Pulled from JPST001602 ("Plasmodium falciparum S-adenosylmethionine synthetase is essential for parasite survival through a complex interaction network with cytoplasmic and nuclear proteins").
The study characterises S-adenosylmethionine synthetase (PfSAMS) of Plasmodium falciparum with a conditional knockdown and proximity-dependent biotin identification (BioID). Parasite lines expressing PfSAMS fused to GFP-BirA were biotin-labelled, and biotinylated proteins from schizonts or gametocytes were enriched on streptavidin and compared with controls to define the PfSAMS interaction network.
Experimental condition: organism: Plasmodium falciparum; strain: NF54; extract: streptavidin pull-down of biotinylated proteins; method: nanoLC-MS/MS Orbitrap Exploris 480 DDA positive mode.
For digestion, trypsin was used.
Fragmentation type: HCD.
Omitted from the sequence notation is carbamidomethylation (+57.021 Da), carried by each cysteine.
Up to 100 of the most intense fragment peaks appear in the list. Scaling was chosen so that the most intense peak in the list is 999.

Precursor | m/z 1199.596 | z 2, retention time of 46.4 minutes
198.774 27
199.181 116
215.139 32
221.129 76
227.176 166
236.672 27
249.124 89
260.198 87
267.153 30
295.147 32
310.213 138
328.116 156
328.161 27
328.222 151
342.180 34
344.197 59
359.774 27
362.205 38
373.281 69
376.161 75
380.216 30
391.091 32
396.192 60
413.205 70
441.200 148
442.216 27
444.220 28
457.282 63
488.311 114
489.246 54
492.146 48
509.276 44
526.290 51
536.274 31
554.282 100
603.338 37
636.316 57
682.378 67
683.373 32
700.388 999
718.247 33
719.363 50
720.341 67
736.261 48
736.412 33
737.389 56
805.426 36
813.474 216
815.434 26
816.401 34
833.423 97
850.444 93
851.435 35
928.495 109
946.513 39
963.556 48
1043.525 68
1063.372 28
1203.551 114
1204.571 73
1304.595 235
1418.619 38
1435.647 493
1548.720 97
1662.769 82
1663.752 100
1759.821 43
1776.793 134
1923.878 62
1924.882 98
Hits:
1) ILTFFNNIMTCDDIPDDILK (very high)
PTMs: only the fixed ones | Theoretical neutral mass: 2397.1596 Da | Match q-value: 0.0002 | Observed mass: 2397.177 Da | Stretches of unproven order: L19-K20
Explained peaks: y2 (260.198); y3 (373.281); y4 (488.311); y5 (603.338); y6 (700.388); y7 (813.474); y8 (928.495); y9 (1043.525); y10 (1203.551); y11 (1304.595); y12 (1435.647); y13 (1548.720); y14 (1662.769); y15 (1776.793); y16 (1923.878); b2 (227.176); b3 (328.222); b6 (736.412); b7 (850.444); y6-H2O (682.378); y6-NH3 (683.373); y12-NH3 (1418.619); b3-H2O (310.213); b4-H2O (457.282); b6-NH3 (719.363); b7-NH3 (833.423); b8-NH3 (946.513); a2 (199.181); int LT (215.139); int TF-CO (221.129); int TF (249.124); int PDD (328.116); int NNI (342.180); int LTF-H2O (344.197); int LTF (362.205); int FNN (376.161); int CDD (391.091); int TFF (396.192); int DDIP (441.200); int FNNI (489.246); int LTFF (509.276); int PDDIL (554.282); y16 isotope (1924.882)